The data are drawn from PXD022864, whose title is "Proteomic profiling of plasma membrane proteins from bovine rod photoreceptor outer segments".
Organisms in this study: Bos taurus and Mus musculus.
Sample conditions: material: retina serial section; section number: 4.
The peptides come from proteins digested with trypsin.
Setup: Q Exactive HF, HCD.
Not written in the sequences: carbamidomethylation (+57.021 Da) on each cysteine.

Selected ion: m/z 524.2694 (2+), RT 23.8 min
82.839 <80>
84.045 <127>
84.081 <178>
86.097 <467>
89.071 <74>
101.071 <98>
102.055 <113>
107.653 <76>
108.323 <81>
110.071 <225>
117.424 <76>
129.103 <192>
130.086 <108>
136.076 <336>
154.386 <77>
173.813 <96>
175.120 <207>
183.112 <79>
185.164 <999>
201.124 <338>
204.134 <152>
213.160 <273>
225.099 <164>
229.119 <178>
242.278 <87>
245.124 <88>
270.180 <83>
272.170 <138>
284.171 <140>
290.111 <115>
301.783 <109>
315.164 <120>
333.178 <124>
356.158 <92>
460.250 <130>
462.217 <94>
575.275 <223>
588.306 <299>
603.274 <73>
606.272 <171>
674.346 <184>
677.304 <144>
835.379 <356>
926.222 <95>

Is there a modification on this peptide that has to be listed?
None.

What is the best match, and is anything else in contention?
VLGTAGSEEGK
Estimated confidence: near certain, 99%
Competing matches: none

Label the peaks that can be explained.
84.045: imm. E-H2O
84.081: imm. K-NH3
86.097: imm. L/I
102.055: imm. E
129.103: y1-H2O
130.086: y1-NH3
185.164: a2
204.134: y2
213.160: b2
270.180: b3
315.164: y3-H2O
333.178: y3
462.217: y4
606.272: y6
677.304: y7
835.379: y9

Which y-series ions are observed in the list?
y2, y3, y4, y6, y7 and y9.